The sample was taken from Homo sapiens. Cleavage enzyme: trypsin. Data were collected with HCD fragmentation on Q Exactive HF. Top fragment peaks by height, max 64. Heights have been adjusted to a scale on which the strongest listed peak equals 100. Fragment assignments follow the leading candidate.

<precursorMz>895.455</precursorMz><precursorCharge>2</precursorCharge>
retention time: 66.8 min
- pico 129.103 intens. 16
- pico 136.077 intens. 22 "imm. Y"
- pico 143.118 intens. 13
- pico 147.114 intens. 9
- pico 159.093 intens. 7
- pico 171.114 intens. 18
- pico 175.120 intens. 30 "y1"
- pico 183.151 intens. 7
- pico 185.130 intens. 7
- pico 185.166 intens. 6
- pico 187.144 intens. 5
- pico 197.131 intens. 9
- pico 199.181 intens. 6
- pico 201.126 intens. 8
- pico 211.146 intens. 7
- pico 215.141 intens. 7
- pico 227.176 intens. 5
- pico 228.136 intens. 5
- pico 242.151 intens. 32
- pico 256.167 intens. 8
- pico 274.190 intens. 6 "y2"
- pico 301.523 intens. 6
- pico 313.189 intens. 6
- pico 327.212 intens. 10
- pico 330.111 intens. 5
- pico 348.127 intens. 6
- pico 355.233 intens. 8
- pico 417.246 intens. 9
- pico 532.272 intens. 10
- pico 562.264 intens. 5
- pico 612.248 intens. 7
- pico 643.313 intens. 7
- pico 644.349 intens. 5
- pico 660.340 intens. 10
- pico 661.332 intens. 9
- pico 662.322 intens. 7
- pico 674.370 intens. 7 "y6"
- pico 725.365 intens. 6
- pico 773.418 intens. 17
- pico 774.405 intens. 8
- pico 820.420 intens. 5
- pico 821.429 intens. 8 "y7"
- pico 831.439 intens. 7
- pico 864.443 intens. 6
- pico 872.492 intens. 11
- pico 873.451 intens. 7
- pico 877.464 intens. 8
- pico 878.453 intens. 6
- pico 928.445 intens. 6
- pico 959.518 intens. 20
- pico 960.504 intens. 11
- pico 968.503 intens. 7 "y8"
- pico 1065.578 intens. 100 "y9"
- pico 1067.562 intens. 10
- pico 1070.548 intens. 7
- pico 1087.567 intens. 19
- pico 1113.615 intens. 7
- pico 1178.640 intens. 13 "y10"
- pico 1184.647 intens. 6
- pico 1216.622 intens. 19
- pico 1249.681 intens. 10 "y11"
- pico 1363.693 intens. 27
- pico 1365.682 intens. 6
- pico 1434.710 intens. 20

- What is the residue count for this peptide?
  A total of 15 residues.

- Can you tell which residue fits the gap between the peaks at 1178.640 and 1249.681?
  The residue matching the gap of 71.041 is alanine (A), residue mass 71.037.

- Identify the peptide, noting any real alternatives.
  YTEM[+15.9949]ALPFFSLAEVR
Confidence: 0.99

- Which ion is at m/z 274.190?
  Peak m/z 274.190 -> y2: the last 2 residues (VR), charge 1+.

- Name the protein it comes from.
  Myogenesis-regulating glycosidase (MYORG, Q6NSJ0), residues 490 to 504.